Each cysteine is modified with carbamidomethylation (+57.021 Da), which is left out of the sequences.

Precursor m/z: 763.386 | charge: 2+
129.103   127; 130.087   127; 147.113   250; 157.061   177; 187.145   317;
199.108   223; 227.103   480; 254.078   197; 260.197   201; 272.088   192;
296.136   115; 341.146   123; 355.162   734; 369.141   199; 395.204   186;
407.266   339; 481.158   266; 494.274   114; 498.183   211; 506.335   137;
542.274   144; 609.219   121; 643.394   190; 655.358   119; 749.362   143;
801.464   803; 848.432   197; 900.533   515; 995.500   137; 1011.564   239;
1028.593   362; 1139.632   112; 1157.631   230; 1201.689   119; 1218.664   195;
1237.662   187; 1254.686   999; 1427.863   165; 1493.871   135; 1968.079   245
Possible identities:
1. (fo)-ENPEQVSAHVFLK - 85%
Calculated mass: 1524.7573 Da | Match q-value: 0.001 | Source protein: nitric oxide dioxygenase (SMACR_05696, A0A8S8ZP45) | Observed mass: 1524.757 Da
Matched peaks:
129.103   127 = y1-H2O; 130.087   127 = y1-NH3; 147.113   250 = y1; 157.061   177 = n/a; 187.145   317 = n/a;
199.108   223 = int PE-CO; 227.103   480 = int PE; 254.078   197 = b2-H2O; 260.197   201 = y2; 272.088   192 = b2;
296.136   115 = int SAH; 341.146   123 = a3; 355.162   734 = int PEQ; 369.141   199 = b3; 395.204   186 = int VSAH;
407.266   339 = y3; 481.158   266 = b4-NH3; 494.274   114 = n/a; 498.183   211 = b4; 506.335   137 = y4;
542.274   144 = n/a; 609.219   121 = b5-NH3; 643.394   190 = y5; 655.358   119 = n/a; 749.362   143 = n/a;
801.464   803 = y7; 848.432   197 = n/a; 900.533   515 = y8; 995.500   137 = n/a; 1011.564   239 = y9-NH3;
1028.593   362 = y9; 1139.632   112 = y10-H2O; 1157.631   230 = y10; 1201.689   119 = n/a; 1218.664   195 = n/a;
1237.662   187 = y11-NH3; 1254.686   999 = y11; 1427.863   165 = n/a; 1493.871   135 = n/a; 1968.079   245 = n/a

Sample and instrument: Origin (species): Sordaria macrospora. The sample: material: mycelium; medium: Sordaria Westergaard's medium with 50 nM biotin and 40 mg/L arginine; time: 4 days growth; treatment: biotin boost 10 µM, 30 min; extract: biotin affinity purification (Strep-Tactin). enzyme=trypsin. Mass spectrometer: Q Exactive HF. Peaks come from MaxQuant's processed lists, in which most multiply charged fragments are given as 1+.